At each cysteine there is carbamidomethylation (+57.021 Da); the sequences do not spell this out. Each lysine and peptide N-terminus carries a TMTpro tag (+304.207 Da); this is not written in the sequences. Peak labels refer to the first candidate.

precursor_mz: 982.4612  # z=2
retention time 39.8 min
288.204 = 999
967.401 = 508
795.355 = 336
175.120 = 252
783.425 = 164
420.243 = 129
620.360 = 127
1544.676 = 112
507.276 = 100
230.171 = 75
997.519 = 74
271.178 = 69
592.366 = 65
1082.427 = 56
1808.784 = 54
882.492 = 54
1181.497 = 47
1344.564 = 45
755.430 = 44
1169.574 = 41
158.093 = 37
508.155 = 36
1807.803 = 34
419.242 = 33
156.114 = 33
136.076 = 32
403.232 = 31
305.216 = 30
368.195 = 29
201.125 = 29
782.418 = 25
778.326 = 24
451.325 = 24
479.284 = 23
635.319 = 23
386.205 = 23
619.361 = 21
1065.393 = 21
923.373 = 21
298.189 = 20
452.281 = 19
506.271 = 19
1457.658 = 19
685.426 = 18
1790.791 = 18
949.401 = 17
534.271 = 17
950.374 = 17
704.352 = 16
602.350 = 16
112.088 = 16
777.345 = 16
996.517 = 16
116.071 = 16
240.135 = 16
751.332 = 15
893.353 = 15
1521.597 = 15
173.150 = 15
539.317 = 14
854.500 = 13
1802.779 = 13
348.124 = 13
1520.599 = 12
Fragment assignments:
175.120: y1 +R
288.204: y2 +I
403.232: y3 +D
534.271: y4 +M
635.319: y5 +T
795.355: y6 +C
967.401: y8 +GD
1082.427: y9 +D
1181.497: y10 +V
1344.564: y11 +Y
1457.658: y12 +L
1544.676: y13 +S
420.243: b1 +D
507.276: b2 +S
620.360: b3 +L
783.425: b4 +Y
882.492: b5 +V
997.519: b6 +D
1169.574: b8 +GD
158.093: y1-NH3
271.178: y2-NH3
386.205: y3-NH3
777.345: y6-H2O
778.326: y6-NH3
893.353: y7-NH3
950.374: y8-NH3
1065.393: y9-NH3
602.350: b3-H2O
479.284: a2
592.366: a3
755.430: a4
854.500: a5
201.125: int SL
348.124: int TMD
508.155: int DCTM
112.088: immonium R-NH3
136.076: immonium Y
305.216: cleaved tag
Proposed sequence: DSLYVDGDCTMDIR
Confidence: firm, 99%
PTMs: only the fixed ones
Molecular formula: C75[13C]7H131N19[15N]2O30S2
Theoretical neutral mass: 1962.8988 Da
Intensity explained: 86%
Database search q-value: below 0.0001
Observed mass: 1962.908 Da

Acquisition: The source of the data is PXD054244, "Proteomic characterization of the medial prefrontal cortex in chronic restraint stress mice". The sample was taken from Mus musculus. Recorded for this sample: material: medial prefrontal cortex. Proteins were proteolysed with trypsin. MS instrument: Orbitrap Fusion Lumos.